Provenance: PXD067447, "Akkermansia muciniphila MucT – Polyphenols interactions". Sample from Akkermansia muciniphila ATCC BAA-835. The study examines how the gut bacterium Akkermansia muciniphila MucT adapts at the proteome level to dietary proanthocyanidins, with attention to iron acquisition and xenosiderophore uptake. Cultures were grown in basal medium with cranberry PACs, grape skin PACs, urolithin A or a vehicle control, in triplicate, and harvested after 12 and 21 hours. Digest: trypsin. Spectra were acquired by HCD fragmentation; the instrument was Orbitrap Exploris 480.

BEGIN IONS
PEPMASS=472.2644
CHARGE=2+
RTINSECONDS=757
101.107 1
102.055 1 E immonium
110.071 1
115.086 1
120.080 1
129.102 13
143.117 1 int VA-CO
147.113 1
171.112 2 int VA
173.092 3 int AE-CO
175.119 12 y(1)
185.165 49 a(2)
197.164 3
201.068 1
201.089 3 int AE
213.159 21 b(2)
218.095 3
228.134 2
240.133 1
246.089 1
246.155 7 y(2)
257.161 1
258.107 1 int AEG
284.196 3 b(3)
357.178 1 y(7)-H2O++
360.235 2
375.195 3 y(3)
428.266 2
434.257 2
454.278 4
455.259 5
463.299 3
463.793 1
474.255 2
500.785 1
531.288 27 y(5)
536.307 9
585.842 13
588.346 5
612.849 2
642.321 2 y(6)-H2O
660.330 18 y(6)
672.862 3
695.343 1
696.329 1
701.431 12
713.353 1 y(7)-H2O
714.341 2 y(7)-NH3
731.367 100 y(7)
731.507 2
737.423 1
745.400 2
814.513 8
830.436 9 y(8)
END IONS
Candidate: LVAEGVEAR (0.99)
Mods: none | Formula: C40H70N12O14 | Theoretical neutral mass: 942.5134 Da | Precursor error: +0.8 ppm | Share of listed intensity explained: 71% | Bond coverage: 7 of 8 | Precursor neutral mass: 942.514 Da | Order not shown by the fragments: G5-V6
Probably mixed in: KLLDIGKR, 2+, precursor 471.81. Ions: y(3) (360.235); y(5) (588.346); y(6) (701.431); y(7) (814.513)